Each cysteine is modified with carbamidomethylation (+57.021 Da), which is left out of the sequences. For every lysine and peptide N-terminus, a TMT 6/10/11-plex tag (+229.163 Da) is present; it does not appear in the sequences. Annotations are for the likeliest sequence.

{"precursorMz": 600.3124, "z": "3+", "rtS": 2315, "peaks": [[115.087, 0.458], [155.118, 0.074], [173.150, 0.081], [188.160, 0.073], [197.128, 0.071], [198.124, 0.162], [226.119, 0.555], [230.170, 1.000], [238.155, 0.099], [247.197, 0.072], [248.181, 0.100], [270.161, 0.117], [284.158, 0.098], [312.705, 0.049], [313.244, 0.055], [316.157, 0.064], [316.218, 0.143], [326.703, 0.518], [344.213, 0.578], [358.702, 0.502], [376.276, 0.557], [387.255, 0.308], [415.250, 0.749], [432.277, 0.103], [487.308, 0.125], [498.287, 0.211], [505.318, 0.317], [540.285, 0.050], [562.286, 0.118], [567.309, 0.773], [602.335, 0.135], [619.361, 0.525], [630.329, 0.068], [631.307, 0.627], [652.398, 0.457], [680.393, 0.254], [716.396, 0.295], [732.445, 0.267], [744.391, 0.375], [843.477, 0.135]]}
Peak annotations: y1 (376.276), y2 (505.318), y3 (619.361), y4 (732.445), b1 (344.213), b2 (415.250), b3 (562.286), y2-H2O (487.308), y3-NH3 (602.335), y5-NH3 (843.477), b3-CH4SO (498.287), b4-H3PO4 (631.307), b5-H3PO4 (744.391), a1 (316.218), a2 (387.255), int. PQ-CO (198.124), int. PQ (226.119), whole tag (230.170)
Candidate: NAM[+15.9949]S[+79.9663]LPQLNEK
Probability correct: 99%
Bonds covered: 7 of 10; Protein: Cdc42 effector protein 4 (CDC42EP4, Q9H3Q1); Residues whose order the peaks leave open: S4-Q7

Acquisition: organism=Homo sapiens. The study asks how the orphan receptor GPR146 shapes protein abundance and phosphorylation signalling in human SGBS preadipocytes. Control and GPR146 knockdown cells (three replicates each) were multiplexed with TMT6plex and analysed as total proteome input and as TiO2-enriched phosphopeptides, each fractionated by high-pH reversed phase. Conditions of this sample: strain: SGBS; material: preadipocyte cells; extract: TiO2-enriched phosphopeptides; multiplexed conditions: control and GPR146 knockdown, 3 replicates each. Proteins were cut into peptides with trypsin. Tandem mass spectra were obtained on Orbitrap Fusion Lumos by means of HCD fragmentation.